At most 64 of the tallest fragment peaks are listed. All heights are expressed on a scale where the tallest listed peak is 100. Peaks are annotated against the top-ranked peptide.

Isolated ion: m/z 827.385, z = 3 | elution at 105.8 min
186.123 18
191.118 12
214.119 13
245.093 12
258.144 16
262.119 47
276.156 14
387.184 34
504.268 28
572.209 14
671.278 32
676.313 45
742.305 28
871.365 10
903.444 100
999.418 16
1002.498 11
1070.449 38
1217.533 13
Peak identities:
ion	m/z
y2 +EK	276.16
y4 +VE	504.27
y6 +GD	676.31
y9 +GGI	903.44
y10 +V	1002.50
b5	572.21
b6 +V	671.28
b7 +A	742.31
b8 +E	871.37
b9 +Q	999.42
b10 +A	1070.45
b11 +F	1217.53
y2-H2O	258.14
y3-H2O	387.18
int. NV-CO	186.12
int. NV	214.12
int. FN	262.12
Sequence: GDFDHVAEQAFFNVGGIGDVEEK (prob. 99%)
Modifications: none | Chemical formula: C110H158N28O38 | Bond coverage: 12 of 22 | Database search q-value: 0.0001 | Neutral mass: 2479.133 Da | Order not shown by the fragments: G1-H5, F12-N13, G15-I17, G18-D19, V20-E21, E22-K23

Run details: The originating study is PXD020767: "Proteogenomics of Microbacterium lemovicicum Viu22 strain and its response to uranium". The sample comes from Microbacterium sp. LEw-1055. The sample: strain: Viu22. Digested with trypsin. Instrument: Q Exactive HF.